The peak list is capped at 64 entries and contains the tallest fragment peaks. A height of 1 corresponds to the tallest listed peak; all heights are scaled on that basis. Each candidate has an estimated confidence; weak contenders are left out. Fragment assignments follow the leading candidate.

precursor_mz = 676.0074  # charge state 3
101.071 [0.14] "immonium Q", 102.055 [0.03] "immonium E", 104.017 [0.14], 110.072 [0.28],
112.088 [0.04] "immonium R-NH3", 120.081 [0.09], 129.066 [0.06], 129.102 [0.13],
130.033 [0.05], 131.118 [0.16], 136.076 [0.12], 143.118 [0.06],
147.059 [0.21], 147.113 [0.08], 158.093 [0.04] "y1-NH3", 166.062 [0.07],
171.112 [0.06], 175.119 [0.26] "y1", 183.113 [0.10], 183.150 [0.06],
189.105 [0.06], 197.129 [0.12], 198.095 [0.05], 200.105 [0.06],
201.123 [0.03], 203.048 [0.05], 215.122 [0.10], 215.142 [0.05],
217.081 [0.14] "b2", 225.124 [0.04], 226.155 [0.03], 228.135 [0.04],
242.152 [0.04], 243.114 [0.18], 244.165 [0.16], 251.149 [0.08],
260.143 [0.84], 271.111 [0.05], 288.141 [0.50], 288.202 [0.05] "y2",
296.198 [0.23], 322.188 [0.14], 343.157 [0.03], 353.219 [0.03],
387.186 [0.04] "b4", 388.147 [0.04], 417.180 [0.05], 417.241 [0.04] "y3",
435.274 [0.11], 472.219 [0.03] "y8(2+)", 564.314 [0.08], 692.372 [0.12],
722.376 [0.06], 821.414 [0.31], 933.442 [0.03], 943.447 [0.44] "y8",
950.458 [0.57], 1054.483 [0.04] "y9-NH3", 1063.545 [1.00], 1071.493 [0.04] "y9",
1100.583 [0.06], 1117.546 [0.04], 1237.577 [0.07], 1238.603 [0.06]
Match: TDAVLDVQIQPGNEEEIR
Reliability: fairly high
PTMs: none; Elemental formula: C85H140N24O33; Backbone bonds with an ion: 7 of 17; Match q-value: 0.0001

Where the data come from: In terms of species, the sample is from Bacillus subtilis subsp. subtilis str. 168. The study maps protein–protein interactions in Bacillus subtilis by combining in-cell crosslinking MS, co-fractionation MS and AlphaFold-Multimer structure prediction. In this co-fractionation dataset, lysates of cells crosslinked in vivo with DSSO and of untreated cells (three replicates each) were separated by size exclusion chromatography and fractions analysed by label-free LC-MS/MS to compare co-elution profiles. Sample details: strain: 168. The proteins had been digested by trypsin. Source instrument: Q Exactive.